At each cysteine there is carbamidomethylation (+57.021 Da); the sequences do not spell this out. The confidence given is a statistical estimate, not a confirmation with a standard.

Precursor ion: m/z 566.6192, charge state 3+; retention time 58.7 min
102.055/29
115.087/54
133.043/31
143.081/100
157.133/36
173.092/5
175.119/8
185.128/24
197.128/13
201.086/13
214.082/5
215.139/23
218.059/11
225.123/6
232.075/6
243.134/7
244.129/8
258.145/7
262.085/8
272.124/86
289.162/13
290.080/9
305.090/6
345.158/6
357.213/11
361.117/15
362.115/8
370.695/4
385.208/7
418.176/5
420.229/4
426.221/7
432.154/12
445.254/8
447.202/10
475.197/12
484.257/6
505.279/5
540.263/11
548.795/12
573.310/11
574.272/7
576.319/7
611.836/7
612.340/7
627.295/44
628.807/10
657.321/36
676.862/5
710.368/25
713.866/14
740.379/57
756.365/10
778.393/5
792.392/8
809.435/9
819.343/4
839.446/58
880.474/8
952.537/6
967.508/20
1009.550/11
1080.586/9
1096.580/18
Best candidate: AAEIGCSGIVLSNHGGR [confident, 99%]
PTMs: only the fixed ones
Elemental formula: C69H116N24O24S
Error: +2.5 ppm
Cleavages seen: 14 of 16
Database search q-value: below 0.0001
Precursor neutral mass: 1696.836 Da
Order not shown by the fragments: none
Annotated peaks: imm. E at 102.055 | a2 at 115.087 | imm. C(cam) at 133.043 | b2 at 143.081 | int AE-CO at 173.092 | y1 at 175.119 | int AE at 201.086 | int EI-CO at 215.139 | int GC at 218.059 | int EI-H2O at 225.123 | int EI at 243.134 | a3 at 244.129 | int SGI at 258.145 | b3 at 272.124 | y3 at 289.162 | int GCS at 305.090 | a4 at 357.213 | int GCSG at 362.115 | y7²⁺ at 370.695 | b4 at 385.208 | int IGCS at 418.176 | y8²⁺ at 420.229 | y4 at 426.221 | y10²⁺ at 505.279 | y5 at 540.263 | y11²⁺ at 548.795 | y6 at 627.295 | y12²⁺ at 628.807 | y13²⁺ at 657.321 | y14²⁺ at 713.866 | y7 at 740.379 | y15²⁺ at 778.393 | y8 at 839.446 | y9 at 952.537 | y10 at 1009.550 | y11 at 1096.580
Looks chimeric with: IACEAALSAVHQAQAR, 3+, precursor 565.96. Ions: b2 at 185.128 | b3 at 345.158 | y4 at 445.254 | y5 at 573.310 | y6 at 710.368 | y7 at 809.435 | y8 at 880.474 | y9 at 967.508 | y10 at 1080.586

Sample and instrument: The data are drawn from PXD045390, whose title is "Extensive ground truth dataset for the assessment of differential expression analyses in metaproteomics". Proteolysis: trypsin. Fragmentation: HCD; instrument: Orbitrap Exploris 480.